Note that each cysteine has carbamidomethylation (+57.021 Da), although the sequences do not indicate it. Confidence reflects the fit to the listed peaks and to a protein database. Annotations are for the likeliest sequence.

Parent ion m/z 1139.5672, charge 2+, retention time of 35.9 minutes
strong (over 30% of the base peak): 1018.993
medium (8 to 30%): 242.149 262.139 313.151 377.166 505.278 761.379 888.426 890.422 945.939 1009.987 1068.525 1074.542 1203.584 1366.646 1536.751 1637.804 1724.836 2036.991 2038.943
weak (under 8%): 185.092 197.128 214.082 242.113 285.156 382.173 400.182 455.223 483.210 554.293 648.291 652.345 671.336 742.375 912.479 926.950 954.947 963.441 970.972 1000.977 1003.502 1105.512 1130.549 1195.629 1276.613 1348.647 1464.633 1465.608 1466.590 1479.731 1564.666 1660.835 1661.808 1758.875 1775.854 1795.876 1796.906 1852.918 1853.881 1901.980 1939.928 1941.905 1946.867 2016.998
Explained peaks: 262.139 (y2 +DK) | 377.166 (y3 +N[+0.9840]) | 648.291 (y5 +RD) | 761.379 (y6 +L) | 890.422 (y7 +E) | 1003.502 (y8 +L) | 1074.542 (y9 +A) | 1203.584 (y10 +E) | 1366.646 (y11 +Y) | 1479.731 (y12 +I) | 1536.751 (y13 +G) | 1637.804 (y14 +T) | 1724.836 (y15 +S) | 1795.876 (y16 +A) | 926.950 (y17(2+) +G) | 1939.928 (y18 +S) | 2036.991 (y19 +P) | 1018.993 (y19(2+)) | 1068.525 (y20(2+) +V) | 242.149 (b3 +AAV) | 554.293 (b7) | 742.375 (b9 +ST) | 912.479 (b11 +GI) | 2016.998 (b20) | 1348.647 (y11-18) | 1009.987 (y19-18(2+)) | 1130.549 (precursor-18(2+)) | 185.092 (PS internal) | 197.128 (VP internal) | 242.113 (PSG internal) | 313.151 (PSGA internal) | 400.182 (PSGAS internal)
Possible identities: {"AAVPSGASTGIYEALELRDN[+0.9840]DK": "firm, 99%"}
Formula: C97H156N26O37; Explained intensity: 71%; Bonds covered: 18 of 21; Protein match: Alpha-enolase (ENO1, P06733); Protein positions: 33-54; Precursor neutral mass: 2277.120 Da; Order taken from the database: R18-D19, D21-K22

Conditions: Species of origin: Homo sapiens. Experimental condition: run type: fraction series; strain: MHCC97H; material: cells; health: hepatocellular carcinoma; method: Q Exactive, data-dependent LC-MS/MS; fraction: fraction 2. Fragmentation method: HCD.